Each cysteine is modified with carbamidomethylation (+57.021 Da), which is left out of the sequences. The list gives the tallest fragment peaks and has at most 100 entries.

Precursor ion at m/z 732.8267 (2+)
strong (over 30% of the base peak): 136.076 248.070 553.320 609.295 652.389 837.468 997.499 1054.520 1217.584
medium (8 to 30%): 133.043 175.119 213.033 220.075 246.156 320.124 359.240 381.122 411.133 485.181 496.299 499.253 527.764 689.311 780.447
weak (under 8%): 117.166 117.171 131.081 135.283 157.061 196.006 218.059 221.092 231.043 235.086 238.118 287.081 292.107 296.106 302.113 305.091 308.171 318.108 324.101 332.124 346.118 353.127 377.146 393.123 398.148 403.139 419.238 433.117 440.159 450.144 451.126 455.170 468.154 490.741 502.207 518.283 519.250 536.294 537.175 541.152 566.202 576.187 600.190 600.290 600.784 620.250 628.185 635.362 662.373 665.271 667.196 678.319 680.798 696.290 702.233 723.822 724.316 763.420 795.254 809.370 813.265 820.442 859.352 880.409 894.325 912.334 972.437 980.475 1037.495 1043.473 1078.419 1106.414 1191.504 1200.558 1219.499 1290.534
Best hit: SCYGCGQVGHLAR, almost certain, 99%
Theoretical neutral mass: 1463.6398 Da; Backbone bonds with an ion: 12 of 12; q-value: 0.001; Species: Phaffia rhodozyma; Specificity: one end was not made by the enzyme
Annotated peaks:
  133.043 imm C(cam)
  136.076 imm Y
  175.119 y1
  218.059 internal GC
  220.075 a2
  221.092 internal YG
  246.156 y2
  248.070 b2
  296.106 internal CY-CO
  308.171 internal GHL
  324.101 internal CY
  346.118 internal CGQ
  359.240 y3
  381.122 internal CYG
  393.123 b3-H2O
  403.139 internal GCGQ
  411.133 b3
  419.238 y8^2+
  440.159 a4
  450.144 b4-H2O
  468.154 b4
  490.741 y9-NH3^2+
  496.299 y4
  499.253 y9^2+
  519.250 y10-NH3^2+
  527.764 y10^2+
  536.294 y5-NH3
  541.152 internal CYGC
  553.320 y5
  600.190 a5
  600.784 y11-NH3^2+
  609.295 y11^2+
  628.185 b5
  635.362 y6-NH3
  652.389 y6
  667.196 b6-H2O
  680.798 y12-NH3^2+
  689.311 y12^2+
  723.822 parent-H2O^2+
  724.316 parent-NH3^2+
  763.420 y7-NH3
  780.447 y7
  795.254 b7-H2O
  813.265 b7
  820.442 y8-NH3
  837.468 y8
  894.325 b8-H2O
  912.334 b8
  980.475 y9-NH3
  997.499 y9
  1037.495 y10-NH3
  1054.520 y10
  1078.419 a10
  1106.414 b10
  1191.504 a11
  1200.558 y11-NH3
  1217.584 y11
  1219.499 b11
  1290.534 b12

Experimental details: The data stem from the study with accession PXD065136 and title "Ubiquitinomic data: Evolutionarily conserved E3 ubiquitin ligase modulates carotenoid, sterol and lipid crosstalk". Origin (species): Phaffia rhodozyma. The sample: strain: CBS 6938; material: cells; time: 12 h culture; extract: K-ε-GG ubiquitin remnant peptide enrichment. Proteins were cut into peptides with trypsin. The mass spectrometer used was Q Exactive HF-X, with HCD as the fragmentation method.